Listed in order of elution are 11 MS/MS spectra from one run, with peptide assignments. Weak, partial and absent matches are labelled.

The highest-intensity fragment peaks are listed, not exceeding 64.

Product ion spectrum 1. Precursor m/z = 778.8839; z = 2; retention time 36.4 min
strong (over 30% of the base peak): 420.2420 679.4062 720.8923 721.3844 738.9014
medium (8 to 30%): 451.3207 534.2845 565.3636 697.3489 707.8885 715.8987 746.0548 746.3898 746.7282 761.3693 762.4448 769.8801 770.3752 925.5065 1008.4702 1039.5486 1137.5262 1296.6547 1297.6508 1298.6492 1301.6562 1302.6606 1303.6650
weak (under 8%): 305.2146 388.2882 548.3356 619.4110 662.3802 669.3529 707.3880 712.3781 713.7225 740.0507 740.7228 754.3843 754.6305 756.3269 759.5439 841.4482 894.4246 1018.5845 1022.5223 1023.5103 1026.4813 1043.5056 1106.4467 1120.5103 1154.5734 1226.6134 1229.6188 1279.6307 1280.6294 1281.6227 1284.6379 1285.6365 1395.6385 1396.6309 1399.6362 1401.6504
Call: [TMTpro]-DNYT[Phospho]NNK[TMTpro]
Chance of being right: 0.95
Error: +0.2 ppm | Explained intensity: 34% | Species: Plasmodium falciparum | Measured neutral mass: 1555.753 Da
Fragment annotation:
  451.3207 y1
  565.3636 y2
  679.4062 y3
  1137.5262 y6
  420.2420 b1
  534.2845 b2
  697.3489 b3
  1106.4467 b6
  548.3356 y2-NH3
  662.3802 y3-NH3
  762.4448 y4-H3PO4
  925.5065 y5-H3PO4
  1039.5486 y6-H3PO4
  1120.5103 y6-NH3
  894.4246 b5-H3PO4
  1008.4702 b6-H3PO4
  669.3529 a3
  769.8801 p-H2O^2+
  770.3752 p-NH3^2+
  305.2146 tag ion

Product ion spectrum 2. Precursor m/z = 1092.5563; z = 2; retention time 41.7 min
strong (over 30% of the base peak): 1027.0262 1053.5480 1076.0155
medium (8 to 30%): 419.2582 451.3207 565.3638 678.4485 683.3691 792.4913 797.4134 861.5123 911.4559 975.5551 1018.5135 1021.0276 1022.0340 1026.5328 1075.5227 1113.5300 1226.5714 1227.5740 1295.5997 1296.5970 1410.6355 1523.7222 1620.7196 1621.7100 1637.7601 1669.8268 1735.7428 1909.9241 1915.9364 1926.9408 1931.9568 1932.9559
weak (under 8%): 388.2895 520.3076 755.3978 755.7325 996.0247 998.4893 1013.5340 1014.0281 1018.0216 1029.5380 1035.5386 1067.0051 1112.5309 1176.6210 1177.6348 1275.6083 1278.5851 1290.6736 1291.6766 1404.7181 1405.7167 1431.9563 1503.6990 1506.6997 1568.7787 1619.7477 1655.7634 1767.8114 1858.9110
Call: no confident match
Measured neutral mass: 2183.098 Da

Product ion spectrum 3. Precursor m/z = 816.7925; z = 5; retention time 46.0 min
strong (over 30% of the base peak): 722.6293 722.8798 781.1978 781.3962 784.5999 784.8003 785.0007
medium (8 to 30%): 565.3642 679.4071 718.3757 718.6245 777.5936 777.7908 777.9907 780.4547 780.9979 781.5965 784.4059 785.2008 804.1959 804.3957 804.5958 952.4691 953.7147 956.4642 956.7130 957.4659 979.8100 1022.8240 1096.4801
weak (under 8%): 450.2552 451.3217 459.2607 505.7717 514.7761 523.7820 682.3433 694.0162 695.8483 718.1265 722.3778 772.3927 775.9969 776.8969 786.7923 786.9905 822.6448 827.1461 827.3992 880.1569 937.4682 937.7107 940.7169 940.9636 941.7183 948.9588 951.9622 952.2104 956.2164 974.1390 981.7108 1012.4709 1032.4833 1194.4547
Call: no reliable match
Measured neutral mass: 4078.926 Da

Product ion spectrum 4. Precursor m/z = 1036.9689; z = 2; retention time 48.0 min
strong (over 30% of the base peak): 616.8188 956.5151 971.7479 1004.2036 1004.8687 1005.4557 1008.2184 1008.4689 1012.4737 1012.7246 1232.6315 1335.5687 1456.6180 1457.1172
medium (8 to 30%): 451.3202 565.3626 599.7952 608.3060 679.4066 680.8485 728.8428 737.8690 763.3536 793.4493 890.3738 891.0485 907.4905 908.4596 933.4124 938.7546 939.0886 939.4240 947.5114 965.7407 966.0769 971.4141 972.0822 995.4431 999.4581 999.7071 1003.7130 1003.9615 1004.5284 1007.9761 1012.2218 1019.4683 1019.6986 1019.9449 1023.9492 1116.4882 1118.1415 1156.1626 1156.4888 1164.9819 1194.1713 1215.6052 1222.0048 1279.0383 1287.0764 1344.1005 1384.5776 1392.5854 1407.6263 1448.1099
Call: [TMTpro]-GS[Phospho]T[Phospho]LNDNNNNNK[TMTpro]
Chance of being right: 0.70
Other possibilities: another sequence or form (0.30)
Measured neutral mass: 2071.923 Da
Fragment annotation:
  451.3202 y1
  565.3626 y2
  679.4066 y3
  793.4493 y4
  907.4905 y5

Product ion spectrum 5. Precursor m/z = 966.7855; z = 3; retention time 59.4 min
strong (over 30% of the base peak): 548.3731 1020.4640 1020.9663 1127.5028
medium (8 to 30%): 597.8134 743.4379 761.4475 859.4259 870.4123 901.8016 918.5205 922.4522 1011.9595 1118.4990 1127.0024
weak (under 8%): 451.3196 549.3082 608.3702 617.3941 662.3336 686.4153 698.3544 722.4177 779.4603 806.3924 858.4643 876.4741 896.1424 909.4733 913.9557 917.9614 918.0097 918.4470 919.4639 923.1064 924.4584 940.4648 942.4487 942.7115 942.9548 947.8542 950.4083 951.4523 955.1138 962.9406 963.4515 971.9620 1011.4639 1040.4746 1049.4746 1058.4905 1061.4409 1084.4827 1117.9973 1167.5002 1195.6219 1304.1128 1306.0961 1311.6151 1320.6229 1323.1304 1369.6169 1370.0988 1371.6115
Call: none found
Measured neutral mass: 2897.335 Da

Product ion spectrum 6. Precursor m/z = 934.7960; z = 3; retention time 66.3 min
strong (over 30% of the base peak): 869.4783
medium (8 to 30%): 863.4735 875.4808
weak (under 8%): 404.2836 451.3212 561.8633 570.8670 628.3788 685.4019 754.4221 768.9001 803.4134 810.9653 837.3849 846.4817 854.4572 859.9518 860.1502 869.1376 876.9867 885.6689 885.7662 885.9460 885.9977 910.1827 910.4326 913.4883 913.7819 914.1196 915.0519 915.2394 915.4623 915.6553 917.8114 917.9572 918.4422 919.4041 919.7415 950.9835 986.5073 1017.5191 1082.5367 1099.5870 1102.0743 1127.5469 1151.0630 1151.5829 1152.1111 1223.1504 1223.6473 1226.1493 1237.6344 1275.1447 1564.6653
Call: not identified
Measured neutral mass: 2801.366 Da

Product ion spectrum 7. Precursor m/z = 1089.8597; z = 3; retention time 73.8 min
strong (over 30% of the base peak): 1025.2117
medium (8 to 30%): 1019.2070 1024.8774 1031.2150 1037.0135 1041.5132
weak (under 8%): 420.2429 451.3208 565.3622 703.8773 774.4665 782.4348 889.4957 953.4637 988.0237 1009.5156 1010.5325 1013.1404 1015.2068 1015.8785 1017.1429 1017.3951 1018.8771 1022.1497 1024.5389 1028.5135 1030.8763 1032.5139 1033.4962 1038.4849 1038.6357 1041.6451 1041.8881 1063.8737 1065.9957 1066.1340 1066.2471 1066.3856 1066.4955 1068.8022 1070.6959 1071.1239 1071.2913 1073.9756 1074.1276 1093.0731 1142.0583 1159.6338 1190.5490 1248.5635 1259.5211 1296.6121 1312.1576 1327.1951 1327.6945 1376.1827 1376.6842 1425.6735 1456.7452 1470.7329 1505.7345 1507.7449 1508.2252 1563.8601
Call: none found
Measured neutral mass: 3266.557 Da

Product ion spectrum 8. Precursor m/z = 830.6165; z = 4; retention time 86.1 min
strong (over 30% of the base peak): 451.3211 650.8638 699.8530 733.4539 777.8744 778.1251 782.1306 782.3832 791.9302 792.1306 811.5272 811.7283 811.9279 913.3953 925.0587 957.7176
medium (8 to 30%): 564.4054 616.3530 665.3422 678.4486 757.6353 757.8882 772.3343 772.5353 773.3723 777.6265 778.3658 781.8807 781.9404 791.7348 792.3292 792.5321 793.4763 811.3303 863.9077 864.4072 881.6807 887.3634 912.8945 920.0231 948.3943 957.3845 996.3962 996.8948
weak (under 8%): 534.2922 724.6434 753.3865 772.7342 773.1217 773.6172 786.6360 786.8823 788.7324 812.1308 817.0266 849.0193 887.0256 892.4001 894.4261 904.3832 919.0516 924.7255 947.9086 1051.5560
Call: none found
Measured neutral mass: 3318.437 Da

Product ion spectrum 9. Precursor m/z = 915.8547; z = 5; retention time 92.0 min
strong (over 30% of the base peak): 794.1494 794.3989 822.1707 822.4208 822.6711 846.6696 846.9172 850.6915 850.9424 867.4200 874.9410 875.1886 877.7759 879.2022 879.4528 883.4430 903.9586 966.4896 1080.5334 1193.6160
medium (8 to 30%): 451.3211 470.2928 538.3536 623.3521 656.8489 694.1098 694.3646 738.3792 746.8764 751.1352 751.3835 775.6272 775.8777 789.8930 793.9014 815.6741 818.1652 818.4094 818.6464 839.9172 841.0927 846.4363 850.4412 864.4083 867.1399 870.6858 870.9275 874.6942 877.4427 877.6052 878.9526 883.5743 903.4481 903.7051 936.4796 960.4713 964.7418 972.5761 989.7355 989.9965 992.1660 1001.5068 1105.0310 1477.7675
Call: unassigned
Measured neutral mass: 4574.237 Da

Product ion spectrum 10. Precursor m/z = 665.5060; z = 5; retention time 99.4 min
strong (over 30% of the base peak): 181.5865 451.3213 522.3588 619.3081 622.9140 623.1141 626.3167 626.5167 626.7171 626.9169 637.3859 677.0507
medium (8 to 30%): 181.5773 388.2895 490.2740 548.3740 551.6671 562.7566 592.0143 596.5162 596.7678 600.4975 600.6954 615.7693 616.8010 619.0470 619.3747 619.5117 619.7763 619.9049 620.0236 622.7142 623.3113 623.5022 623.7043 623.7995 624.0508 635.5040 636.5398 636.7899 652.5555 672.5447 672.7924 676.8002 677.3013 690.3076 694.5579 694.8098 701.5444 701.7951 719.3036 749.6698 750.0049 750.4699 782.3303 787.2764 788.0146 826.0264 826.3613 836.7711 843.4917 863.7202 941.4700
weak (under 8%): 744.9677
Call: no reliable match
Measured neutral mass: 3322.494 Da

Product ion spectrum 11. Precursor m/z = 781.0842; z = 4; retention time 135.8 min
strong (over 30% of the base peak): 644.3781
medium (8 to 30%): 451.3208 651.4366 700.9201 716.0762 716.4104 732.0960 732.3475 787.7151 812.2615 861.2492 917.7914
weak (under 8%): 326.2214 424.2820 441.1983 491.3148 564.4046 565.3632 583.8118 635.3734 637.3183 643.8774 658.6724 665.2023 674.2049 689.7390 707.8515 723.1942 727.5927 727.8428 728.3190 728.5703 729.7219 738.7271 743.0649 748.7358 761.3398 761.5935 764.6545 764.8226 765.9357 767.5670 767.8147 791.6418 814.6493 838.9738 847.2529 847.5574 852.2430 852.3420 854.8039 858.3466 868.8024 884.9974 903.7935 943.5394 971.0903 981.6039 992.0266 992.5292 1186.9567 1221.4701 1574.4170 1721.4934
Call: no peptide assigned
Measured neutral mass: 3120.308 Da

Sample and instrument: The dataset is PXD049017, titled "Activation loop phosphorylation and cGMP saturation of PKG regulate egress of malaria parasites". Species: Plasmodium falciparum 3D7. The study examines how stimulation loop phosphorylation (T695) and cGMP binding regulate the Plasmodium falciparum cGMP-dependent protein kinase PKG during egress. Schizonts from a PKG-GFP control line and rapamycin-treated T695A and T695E mutant lines were synchronised with compound 2, released for 15 minutes, and profiled by TMTpro 18-plex phosphoproteomics. All conditions are mixed in each run. Experimental condition: strain: 3D7; material: schizonts; treatment: compound 2 for 2 h then washout for 15 min; extract: phosphopeptides (SMOAC TiO2 and Fe-NTA), high pH reversed-phase fraction; tmt mix: PKG-GFP control, pkg T695A and pkg T695E lines (rapamycin treated), 3 biological x 2 technical replicates; fraction: 4. Digestion was done with trypsin. MS/MS on Orbitrap Eclipse, fragmentation by CID.